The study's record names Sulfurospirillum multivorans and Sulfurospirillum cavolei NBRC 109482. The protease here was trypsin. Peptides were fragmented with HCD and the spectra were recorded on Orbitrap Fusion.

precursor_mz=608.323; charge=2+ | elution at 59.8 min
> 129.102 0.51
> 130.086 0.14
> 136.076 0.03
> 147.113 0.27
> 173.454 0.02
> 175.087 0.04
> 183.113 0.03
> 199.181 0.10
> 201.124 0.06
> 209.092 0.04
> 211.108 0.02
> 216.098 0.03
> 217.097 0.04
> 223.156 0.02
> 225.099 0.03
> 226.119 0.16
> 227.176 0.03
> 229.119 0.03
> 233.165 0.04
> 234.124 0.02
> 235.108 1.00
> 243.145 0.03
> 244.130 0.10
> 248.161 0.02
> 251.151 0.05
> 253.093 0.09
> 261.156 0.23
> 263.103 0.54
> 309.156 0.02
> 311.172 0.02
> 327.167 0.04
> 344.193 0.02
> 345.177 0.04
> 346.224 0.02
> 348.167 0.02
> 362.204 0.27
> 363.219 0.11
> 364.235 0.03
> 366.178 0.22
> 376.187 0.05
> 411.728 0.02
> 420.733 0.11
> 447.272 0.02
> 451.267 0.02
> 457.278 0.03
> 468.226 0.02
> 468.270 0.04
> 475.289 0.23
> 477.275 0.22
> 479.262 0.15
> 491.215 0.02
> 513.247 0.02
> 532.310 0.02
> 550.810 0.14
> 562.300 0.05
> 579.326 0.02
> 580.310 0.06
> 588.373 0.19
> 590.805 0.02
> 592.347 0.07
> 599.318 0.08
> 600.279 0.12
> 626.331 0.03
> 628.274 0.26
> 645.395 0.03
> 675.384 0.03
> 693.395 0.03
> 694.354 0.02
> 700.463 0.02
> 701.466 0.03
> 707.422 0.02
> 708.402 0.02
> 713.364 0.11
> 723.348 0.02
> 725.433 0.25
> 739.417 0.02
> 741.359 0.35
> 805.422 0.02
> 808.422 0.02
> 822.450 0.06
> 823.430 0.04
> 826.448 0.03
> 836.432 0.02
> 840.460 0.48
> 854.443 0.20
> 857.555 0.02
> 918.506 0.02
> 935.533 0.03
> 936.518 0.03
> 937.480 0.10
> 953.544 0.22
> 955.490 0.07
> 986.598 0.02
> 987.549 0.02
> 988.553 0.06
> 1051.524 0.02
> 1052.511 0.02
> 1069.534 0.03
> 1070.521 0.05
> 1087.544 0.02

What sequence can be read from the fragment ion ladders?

The neutral mass calculated from the precursor m/z 608.323 and charge 2+ is 1214.631 Da.

The y ions, taken from the C-terminus, build up from water plus a proton (19.018):
y1 147.113: +128.095 = K
y2 261.156: +114.043 = N
y3 362.204: +101.048 = T
y4 475.289: +113.085 = L/I
y5 588.373: +113.084 = L/I
y6 725.433: +137.060 = H
y7 840.460: +115.027 = D
y8 953.544: +113.084 = L/I
From the end of the y ladder to the whole peptide (MH+): 262.09 = maybe D + F, or M + M; order not shown

b-ion ladder, read starting at the N-terminus, from a single proton (1.007):
b2 263.103: +262.096 = maybe D + F, or M + M; order not shown
b3 376.187: +113.084 = L/I
b4 491.215: +115.028 = D
b5 628.274: +137.059 = H
b6 741.359: +113.085 = L/I
b7 854.443: +113.084 = L/I
b8 955.490: +101.047 = T
b9 1069.534: +114.044 = N
Spacing between the final b ion and MH+ minus water: 128.09 = K

Combined: [262.096]LDHLLTNK. These steps give only the mass of each gap. L = Leu or Ile.

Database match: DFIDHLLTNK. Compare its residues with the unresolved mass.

262.096: DF, 262.095 by calculation
Calculated mass 1214.630 Da; observed 1214.631 Da.

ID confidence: 99%
Peak annotations: y1 +K 147.113 | y2 +N 261.156 | y3 +T 362.204 | y4 +L 475.289 | y5 +L 588.373 | y6 +H 725.433 | y6²⁺ 363.219 | y7 +D 840.460 | y7²⁺ 420.733 | y8 +I 953.544 | y8²⁺ 477.275 | y9²⁺ +F 550.810 | b2 +DF 263.103 | b3 +I 376.187 | b4 +D 491.215 | b5 +H 628.274 | b6 +L 741.359 | b7 +L 854.443 | b8 +T 955.490 | b9 +N 1069.534 | y1-H2O 129.102 | y1-NH3 130.086 | y2-H2O 243.145 | y2-NH3 244.130 | y3-H2O 344.193 | y3-NH3 345.177 | y4-H2O 457.278 | y6-H2O 707.422 | y6-NH3 708.402 | y7-H2O 822.450 | y7-NH3 823.430 | y7-H2O²⁺ 411.728 | y8-H2O 935.533 | y8-NH3 936.518 | y8-H2O²⁺ 468.270 | b6-H2O 723.348 | b7-H2O 836.432 | b8-H2O 937.480 | b9-H2O 1051.524 | b9-NH3 1052.511 | a2 235.108 | a5 600.279 | a6 713.364 | a7 826.448 | p-H2O²⁺ 599.318 | internal-LL-CO 199.181 | internal-ID-CO 201.124 | internal-TN 216.098 | internal-HL-CO 223.156 | internal-DH-CO 225.099 | internal-LL 227.176 | internal-ID 229.119 | internal-HL 251.151 | internal-DH 253.093 | internal-HLL 364.235 | internal-IDH 366.178 | internal-IDHL 479.262 | internal-FIDH 513.247